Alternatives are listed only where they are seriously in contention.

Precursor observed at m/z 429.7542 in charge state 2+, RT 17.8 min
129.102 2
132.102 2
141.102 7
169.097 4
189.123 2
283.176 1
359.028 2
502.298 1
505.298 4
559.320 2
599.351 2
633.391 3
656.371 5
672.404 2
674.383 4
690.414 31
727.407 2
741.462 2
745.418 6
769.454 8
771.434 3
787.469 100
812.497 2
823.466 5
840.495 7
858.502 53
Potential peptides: {"APGKKTSGL": "near certain, 99%"}
Calculated mass: 857.4971 Da
Precursor error: -3.7 ppm
Explained intensity: 84%
Backbone bonds with an ion: 6 of 8
Source protein: Mortality factor 4-like protein 1 (MORF4L1, Q9UBU8)
Measured neutral mass: 857.494 Da
Labelled peaks: 132.102 -> y1+, 141.102 -> a2+, 169.097 -> b2+, 189.123 -> y2+, 283.176 -> b6-H2O++, 505.298 -> y5+, 599.351 -> int PGKKTS, 633.391 -> y6+, 672.404 -> y7-H2O+, 690.414 -> y7+, 727.407 -> b8+, 769.454 -> y8-H2O+, 787.469 -> y8+, 858.502 -> p+

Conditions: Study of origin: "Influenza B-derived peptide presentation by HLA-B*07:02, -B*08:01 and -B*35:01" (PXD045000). The sample is from Homo sapiens. Experimental condition: strain: C1R.B*07:02; material: B-lymphoblastoid cells; genotype: transfected with HLA-B*07:02; treatment: uninfected; extract: HLA class I peptides immunopurified with W6/32 antibody; fraction: pool 5. The peptides went into the measurement without being digested by a protease. The peptides were measured on Q Exactive.